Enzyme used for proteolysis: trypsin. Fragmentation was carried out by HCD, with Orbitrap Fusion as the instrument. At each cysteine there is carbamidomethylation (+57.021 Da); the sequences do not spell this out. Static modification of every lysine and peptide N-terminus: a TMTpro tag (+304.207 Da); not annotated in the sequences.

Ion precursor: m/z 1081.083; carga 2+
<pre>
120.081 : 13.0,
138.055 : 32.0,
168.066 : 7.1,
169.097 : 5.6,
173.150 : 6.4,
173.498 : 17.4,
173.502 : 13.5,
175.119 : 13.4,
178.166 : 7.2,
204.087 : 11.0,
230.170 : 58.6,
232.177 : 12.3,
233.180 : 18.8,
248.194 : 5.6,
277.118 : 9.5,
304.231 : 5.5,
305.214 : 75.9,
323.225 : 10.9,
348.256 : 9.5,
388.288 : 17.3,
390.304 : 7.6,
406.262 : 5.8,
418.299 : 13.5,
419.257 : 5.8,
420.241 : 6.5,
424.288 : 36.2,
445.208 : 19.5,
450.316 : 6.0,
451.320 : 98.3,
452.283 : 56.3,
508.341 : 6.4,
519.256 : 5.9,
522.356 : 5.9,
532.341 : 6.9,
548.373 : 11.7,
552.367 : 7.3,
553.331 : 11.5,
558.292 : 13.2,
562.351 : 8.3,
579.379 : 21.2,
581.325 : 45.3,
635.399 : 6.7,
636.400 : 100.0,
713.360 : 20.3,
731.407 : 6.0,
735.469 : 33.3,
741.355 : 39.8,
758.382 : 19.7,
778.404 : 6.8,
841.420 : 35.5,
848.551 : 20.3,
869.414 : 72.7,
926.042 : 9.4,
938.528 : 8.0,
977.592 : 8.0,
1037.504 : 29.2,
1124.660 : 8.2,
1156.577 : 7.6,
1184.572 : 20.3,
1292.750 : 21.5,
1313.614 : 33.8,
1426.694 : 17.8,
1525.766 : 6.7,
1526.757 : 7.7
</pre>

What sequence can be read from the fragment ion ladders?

The 2+ precursor at m/z 1081.083 corresponds to a neutral mass of 2160.151 Da.

y ions read from the C-terminal end; the starting point is water plus a proton (19.018):
y1 451.320: +432.302 = K(+304.21)
y2 579.379: +128.059 = Q
y3 636.400: +57.021 = G
y4 735.469: +99.069 = V
y5 848.551: +113.082 = L/I
y6 977.592: +129.041 = E
y7 1124.660: +147.068 = F
y9 1292.750: +168.090 = a gap, perhaps A + P
Subtracting the last y ion from MH+: 868.41 = a gap of unknown composition

Reading from the N-terminal end, the b series starts at a proton (1.007):
b1 452.283: +451.276 = F with the terminal +304.21
b2 581.325: +129.042 = E
b3 741.355: +160.030 = C(+57.02)
b4 869.414: +128.059 = Q
b6 1037.504: +168.090 = a gap, perhaps A + P
b7 1184.572: +147.068 = F
b8 1313.614: +129.042 = E
b9 1426.694: +113.080 = L/I
b10 1525.766: +99.072 = V
End of the b ladder to MH+ - H2O: 617.38 = a gap of unknown composition

So far the sequence reads FECQ[168.090 Da]FELVGQK, with masses in place of the unread parts. L is written for L/I.

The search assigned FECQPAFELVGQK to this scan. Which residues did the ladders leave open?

The gap of 168.090 is PA, calculated 168.090.
Its calculated mass is 2160.153 Da, and the precursor gives 2160.151.

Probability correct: 99%
Ion assignments: 120.081 [imm F]; 169.097 [PA internal]; 277.118 [FE internal]; 305.214 [whole tag]; 424.288 [a1]; 445.208 [PAFE internal]; 451.320 [y1]; 452.283 [b1]; 553.331 [a2]; 558.292 [PAFEL internal]; 562.351 [y2-NH3]; 579.379 [y2]; 581.325 [b2]; 636.400 [y3]; 713.360 [a3]; 735.469 [y4]; 741.355 [b3]; 841.420 [a4]; 848.551 [y5]; 869.414 [b4]; 977.592 [y6]; 1037.504 [b6]; 1124.660 [y7]; 1156.577 [a7]; 1184.572 [b7]; 1292.750 [y9]; 1313.614 [b8]; 1426.694 [b9]; 1525.766 [b10]; 1526.757 [b10 isotope]